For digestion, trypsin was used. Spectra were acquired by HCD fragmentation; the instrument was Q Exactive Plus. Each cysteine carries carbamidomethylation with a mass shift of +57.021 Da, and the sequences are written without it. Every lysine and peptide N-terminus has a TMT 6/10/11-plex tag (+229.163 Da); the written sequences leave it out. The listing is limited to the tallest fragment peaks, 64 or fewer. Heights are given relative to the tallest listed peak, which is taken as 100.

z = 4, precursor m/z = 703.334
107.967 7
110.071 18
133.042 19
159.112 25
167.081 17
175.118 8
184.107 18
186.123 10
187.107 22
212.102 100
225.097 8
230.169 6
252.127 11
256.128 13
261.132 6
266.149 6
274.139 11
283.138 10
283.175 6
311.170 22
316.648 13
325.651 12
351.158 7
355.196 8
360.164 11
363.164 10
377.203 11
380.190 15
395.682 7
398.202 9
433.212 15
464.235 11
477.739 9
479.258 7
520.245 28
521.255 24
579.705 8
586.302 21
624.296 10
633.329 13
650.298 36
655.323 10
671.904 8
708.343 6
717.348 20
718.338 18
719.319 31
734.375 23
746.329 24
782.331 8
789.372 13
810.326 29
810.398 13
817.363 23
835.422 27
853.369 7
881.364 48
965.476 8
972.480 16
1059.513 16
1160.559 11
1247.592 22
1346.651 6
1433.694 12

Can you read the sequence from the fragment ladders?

Converting the precursor at m/z 703.334 (4+) to neutral mass gives 2809.307 Da.

y ions in order from the C-terminus, measured from water plus a proton (19.018):
y1 175.118: +156.100 = R
y? 433.212: +258.094 = possibly E + E
y? 520.245: +87.033 = S
y? 633.329: +113.084 = L/I
y? 734.375: +101.046 = T
y? 835.422: +101.047 = T
y? 972.480: +137.058 = H
y? 1059.513: +87.033 = S
y? 1160.559: +101.046 = T
y? 1247.592: +87.033 = S
y? 1346.651: +99.059 = V
y? 1433.694: +87.043 = S
From: last y ion; to: whole peptide (MH+); difference: 1376.62 = a gap, left open

b ladder as read from the N-terminus, with a proton (1.007) as the base:
b1 377.203: +376.196 = M(+15.99) with the terminal +229.16
b2 464.235: +87.032 = S
b3 521.255: +57.020 = G
b4 650.298: +129.043 = E
b5 810.326: +160.028 = C(+57.02)
b6 881.364: +71.038 = A

From b 881.364, y 1433.694 and the neutral mass: 496.26 = a gap, left open

Putting the steps together: M[Oxidation]SGECA{496.26}SVSTSHTTLS{258.094}R. This is not a full sequence. Mass does not tell L from I, so L stands for either.

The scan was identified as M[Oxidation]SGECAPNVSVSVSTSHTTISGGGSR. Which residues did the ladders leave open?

PNVSV accounts for the 496.26 gap (calc. 496.265).
GGGS accounts for the 258.094 gap (calc. 258.096).
Total: 2809.317 Da calculated, 2809.307 Da from the precursor.

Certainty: firm
Peak annotations:
mz,ion
110.07,H immonium
133.04,C(cam) immonium
159.11,int VS-28
175.12,y1
184.11,int PN-28
187.11,int VS
212.10,int PN
225.10,int SH
230.17,intact tag
256.13,int SVS-18
274.14,int SVS
283.14,int APN
311.17,int PNV
377.20,b1
398.20,int PNVS
433.21,y5
464.24,b2
477.74,y10-18^2+
520.25,y6
521.26,b3
586.30,b4-64
624.30,y13^2+
633.33,y7
650.30,b4
708.34,y15-18^2+
717.35,y15^2+
734.38,y8
746.33,b5-64
782.33,a5
810.33,b5
810.40,y17^2+
817.36,b6-64
835.42,y9
853.37,a6
881.36,b6
965.48,y20^2+
972.48,y10
1059.51,y11
1160.56,y12
1247.59,y13
1346.65,y14
1433.69,y15